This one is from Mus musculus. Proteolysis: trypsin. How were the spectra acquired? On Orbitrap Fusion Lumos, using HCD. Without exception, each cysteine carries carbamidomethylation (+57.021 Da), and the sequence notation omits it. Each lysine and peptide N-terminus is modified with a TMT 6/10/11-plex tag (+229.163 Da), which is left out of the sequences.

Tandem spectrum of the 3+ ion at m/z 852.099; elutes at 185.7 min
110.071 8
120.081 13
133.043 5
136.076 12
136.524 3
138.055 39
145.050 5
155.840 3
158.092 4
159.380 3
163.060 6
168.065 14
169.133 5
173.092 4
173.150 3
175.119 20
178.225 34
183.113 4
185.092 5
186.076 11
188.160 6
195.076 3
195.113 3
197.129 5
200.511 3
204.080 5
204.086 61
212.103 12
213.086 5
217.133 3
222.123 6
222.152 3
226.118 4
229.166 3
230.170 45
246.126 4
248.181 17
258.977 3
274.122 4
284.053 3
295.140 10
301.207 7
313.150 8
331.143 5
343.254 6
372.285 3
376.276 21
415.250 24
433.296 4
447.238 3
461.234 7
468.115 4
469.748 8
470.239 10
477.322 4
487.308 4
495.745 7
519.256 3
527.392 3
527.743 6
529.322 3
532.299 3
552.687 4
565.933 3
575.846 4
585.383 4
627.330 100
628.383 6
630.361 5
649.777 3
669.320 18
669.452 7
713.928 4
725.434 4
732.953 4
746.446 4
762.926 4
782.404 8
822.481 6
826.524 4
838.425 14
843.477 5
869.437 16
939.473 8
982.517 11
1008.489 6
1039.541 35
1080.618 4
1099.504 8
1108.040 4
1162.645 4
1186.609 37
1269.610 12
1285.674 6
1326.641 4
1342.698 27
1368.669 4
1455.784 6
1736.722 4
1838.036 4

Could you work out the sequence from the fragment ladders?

The precursor, m/z 852.099 with charge state 3+, has neutral mass 2553.275 Da.

y ladder as read from the C-terminus, with water plus a proton (19.018) as the base:
y1 175.119: +156.101 = R
y? 669.320: +494.201 = a gap, not read here
y? 782.404: +113.084 = L/I
y? 869.437: +87.033 = S
y? 982.517: +113.080 = L/I
y? 1039.541: +57.024 = G
y? 1186.609: +147.068 = F
y? 1285.674: +99.065 = V
y? 1342.698: +57.024 = G
y? 1455.784: +113.086 = L/I
Beyond the last y ion, up to the whole peptide (MH+): 1098.50 = a gap, not read here

We read the b series from the N-terminus, starting from a proton (1.007):
b1 301.207: +300.200 = A with the terminal +229.16
b2 415.250: +114.043 = N
b4 627.330: +212.080 = possibly D + P (order not shown)
b6 838.425: +211.095 = possibly N + P (order not shown)
b7 939.473: +101.048 = T
b8 1099.504: +160.031 = C(+57.02)
b10 1269.610: +170.106 = possibly A + V, or G + L/I (order not shown)
b11 1368.669: +99.059 = V

Result: AN(212.080 Da)(211.095 Da)TCLGVFGLSL(494.201 Da)R, incomplete where a mass is shown. Leu and Ile weigh the same, so both are written L.

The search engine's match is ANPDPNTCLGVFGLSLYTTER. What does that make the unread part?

212.080 = PD (calculated 212.080)
211.095 = PN (calculated 211.096)
494.201 = YTTE (calculated 494.201)
Total: 2553.274 Da calculated, 2553.275 Da from the precursor.

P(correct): 0.99
Identified fragments: 175.12 = y1; 669.32 = y5; 782.40 = y6; 869.44 = y7; 982.52 = y8; 1039.54 = y9; 1186.61 = y10; 1285.67 = y11; 1342.70 = y12; 1455.78 = y13; 301.21 = b1; 415.25 = b2; 627.33 = b4; 838.43 = b6; 939.47 = b7; 1099.50 = b8; 1269.61 = b10; 1368.67 = b11; 158.09 = y1-17; 185.09 = int. PD-28; 212.10 = int. NP; 213.09 = int. PD; 246.13 = int. CL-28; 274.12 = int. CL; 295.14 = int. PNT-18; 313.15 = int. PNT; 331.14 = int. CLG; 120.08 = F immonium; 133.04 = C(cam) immonium; 136.08 = Y immonium; 230.17 = whole tag